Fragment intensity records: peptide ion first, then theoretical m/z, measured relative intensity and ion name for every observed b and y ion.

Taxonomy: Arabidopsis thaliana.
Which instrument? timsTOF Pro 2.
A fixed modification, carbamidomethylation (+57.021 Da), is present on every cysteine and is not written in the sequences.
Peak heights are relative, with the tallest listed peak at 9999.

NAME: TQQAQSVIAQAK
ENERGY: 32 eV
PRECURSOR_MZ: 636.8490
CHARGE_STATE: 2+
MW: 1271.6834
mz|Abund|label
417.246|9999|y4
530.330|7040|y5
629.398|6835|y6
716.430|8471|y7
844.489|4387|y8
915.526|7856|y9
1043.584|6327|y10

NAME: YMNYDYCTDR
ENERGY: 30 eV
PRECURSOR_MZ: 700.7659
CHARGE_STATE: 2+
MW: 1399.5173
mz|Abund|label
290.146|5898|y2
295.111|769|b2
391.194|9228|y3
551.224|7519|y4
687.244|6240|b5
714.288|9999|y5
829.315|4785|y6
992.378|4528|y7
1106.421|8544|y8
1237.461|3332|y9

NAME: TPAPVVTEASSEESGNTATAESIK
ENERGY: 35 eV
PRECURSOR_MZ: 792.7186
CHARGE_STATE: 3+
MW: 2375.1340
mz|Abund|label
347.229|9583|y3
466.266|4655|b5
476.271|8055|y4
547.309|8895|y5
565.334|6183|b6
648.356|7639|y6
666.382|6043|b7
719.393|8547|y7
795.425|6875|b8
820.441|5000|y8
855.887|6251|y17++
866.462|6599|b9
934.484|9999|y9
953.494|4099|b10
991.505|6043|y10
1040.526|5000|b11
1078.537|7851|y11
1169.568|4307|b12
1207.580|2014|y12
1298.611|3820|b13
1385.643|3544|b14

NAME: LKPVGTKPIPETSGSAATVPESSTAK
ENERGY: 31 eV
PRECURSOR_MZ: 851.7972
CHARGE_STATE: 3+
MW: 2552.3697
mz|Abund|label
360.182|9999|y7++
438.307|3332|b4
580.856|5849|b11++
631.379|4270|b12++
646.820|7660|y14++
719.357|7660|y7
724.472|3042|b7
782.441|3567|b16++
817.959|7895|b17++
818.425|6723|y8
918.017|7895|b19++
919.473|4211|y9
934.608|3156|b9
990.510|4794|y10
1058.542|5439|y22++
1061.547|3042|y11
1074.581|4736|b22++
1156.603|6025|y24++

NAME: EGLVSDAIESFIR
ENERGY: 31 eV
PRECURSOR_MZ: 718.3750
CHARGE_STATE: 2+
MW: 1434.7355
mz|Abund|label
435.271|466|y3
522.303|4765|y4
651.346|3264|y5
672.320|3781|b7
764.430|8446|y6
835.467|3471|y7
950.494|4040|y8
1001.479|5131|b10
1037.526|9999|y9
1136.595|3005|y10

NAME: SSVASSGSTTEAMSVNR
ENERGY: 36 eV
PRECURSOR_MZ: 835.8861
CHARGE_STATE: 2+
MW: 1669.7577
mz|Abund|label
289.162|4846|y2
345.177|5766|b4
388.230|2822|y3
475.262|5703|y4
606.303|5214|y5
663.294|2331|b8
677.340|5458|y6
764.342|4416|b9
806.383|4846|y7
907.430|4663|y8
1008.478|3557|y9
1065.469|4602|b12
1095.510|3742|y10
1152.531|2700|y11
1196.510|5029|b13
1239.563|5703|y12
1326.595|9999|y13
1397.633|7299|y14

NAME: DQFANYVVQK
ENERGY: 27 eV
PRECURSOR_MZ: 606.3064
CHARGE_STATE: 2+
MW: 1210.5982
mz|Abund|label
374.240|8490|y3
391.161|3808|b3
462.198|5161|b4
636.372|9999|y5
750.414|9203|y6
821.452|6430|y7
968.520|6113|y8

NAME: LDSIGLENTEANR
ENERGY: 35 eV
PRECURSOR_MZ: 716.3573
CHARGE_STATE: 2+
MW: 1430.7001
mz|Abund|label
316.150|4404|b3
360.199|4145|y3
486.256|7821|b5
590.289|9999|y5
704.332|2900|y6
833.375|4560|y7
946.459|1450|y8
1003.480|5854|y9
1116.564|2641|y10
1203.596|4560|y11

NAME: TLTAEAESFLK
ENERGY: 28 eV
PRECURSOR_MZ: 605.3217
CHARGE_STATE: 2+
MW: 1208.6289
mz|Abund|label
387.224|6689|b4
407.265|9999|y3
494.297|6474|y4
623.340|5683|y5
694.377|8632|y6
823.420|5322|y7
894.457|4963|y8
995.504|4675|y9
1063.531|3596|b10

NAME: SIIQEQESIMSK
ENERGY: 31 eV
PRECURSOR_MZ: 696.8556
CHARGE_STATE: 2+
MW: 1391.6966
mz|Abund|label
234.145|7416|y2
314.207|2416|b3
478.269|9999|y4
565.301|1742|y5
571.309|5673|b5
694.344|3652|y6
828.410|4943|b7
951.445|1293|y8
1079.504|2810|y9
1192.588|2416|y10

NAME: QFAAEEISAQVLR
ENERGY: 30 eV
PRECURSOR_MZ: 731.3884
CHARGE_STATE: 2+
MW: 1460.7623
mz|Abund|label
347.171|6586|b3
387.271|6269|y3
418.208|6586|b4
515.330|3254|y4
547.251|4284|b5
586.367|7221|y5
673.399|9364|y6
676.294|7538|b6
786.483|9999|y7
789.378|9521|b7
876.410|5317|b8
915.526|7299|y8
1044.568|5712|y9
1115.605|5078|y10
1186.643|4126|y11

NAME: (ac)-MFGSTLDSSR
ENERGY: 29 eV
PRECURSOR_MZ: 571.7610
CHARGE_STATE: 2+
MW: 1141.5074
mz|Abund|label
321.127|3515|b2
349.183|4687|y3
378.148|7812|b3
464.210|7421|y4
577.294|6562|y5
678.342|8280|y6
765.374|6249|y7
822.395|9999|y8
969.464|7734|y9